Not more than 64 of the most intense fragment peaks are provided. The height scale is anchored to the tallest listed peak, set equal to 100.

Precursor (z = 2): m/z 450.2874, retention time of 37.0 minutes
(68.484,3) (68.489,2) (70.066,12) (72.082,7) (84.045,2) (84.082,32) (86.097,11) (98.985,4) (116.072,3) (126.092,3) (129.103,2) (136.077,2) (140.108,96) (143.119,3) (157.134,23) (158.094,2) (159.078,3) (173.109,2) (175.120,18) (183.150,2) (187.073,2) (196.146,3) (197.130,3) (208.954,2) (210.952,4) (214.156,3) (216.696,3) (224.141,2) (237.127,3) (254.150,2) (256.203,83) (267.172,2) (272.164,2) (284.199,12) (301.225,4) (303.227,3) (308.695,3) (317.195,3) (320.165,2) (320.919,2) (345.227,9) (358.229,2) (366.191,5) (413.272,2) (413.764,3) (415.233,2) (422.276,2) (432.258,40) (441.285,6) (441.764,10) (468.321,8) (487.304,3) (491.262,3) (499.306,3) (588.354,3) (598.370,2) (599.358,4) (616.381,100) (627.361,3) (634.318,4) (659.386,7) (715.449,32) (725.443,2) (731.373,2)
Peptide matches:
1. K(prop)VK(prop)SGIR: fairly high
Modifications: propionylation on K1 and propionylation on K3 | Formula: C40H74N12O11 | Theoretical neutral mass: 898.5600 Da | Precursor error: +0.3 ppm | Bond coverage: 5 of 6 | Protein match: RNA demethylase ALKBH5 (ALKBH5, Q6P6C2) | Residues: 84-90 | Organism: Homo sapiens | Order not fixed by the main ion series: G5-I6
Identified fragments: Imm-V at 72.082; Imm-L/I at 86.097; a1+ at 157.134; y1-NH3+ at 158.094; y1+ at 175.120; internal K(prop)S-H2O at 254.150; a2+ at 256.203; b2-NH3+ at 267.172; internal K(prop)S at 272.164; b2+ at 284.199; y5++ at 308.695; y3+ at 345.227; y6++ at 358.229; y4-NH3+ at 415.233; y4+ at 432.258; precursor-H2O++ at 441.285; b3+ at 468.321; y5-H2O+ at 598.370; y5-NH3+ at 599.358; y5+ at 616.381; y6+ at 715.449

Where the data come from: Organism(s): Homo sapiens. The sample: strain: U2OS; material: cells (histone gel bands from total extract). Proteins were cut into peptides with trypsin. Fragmentation: HCD; instrument: Q Exactive HF.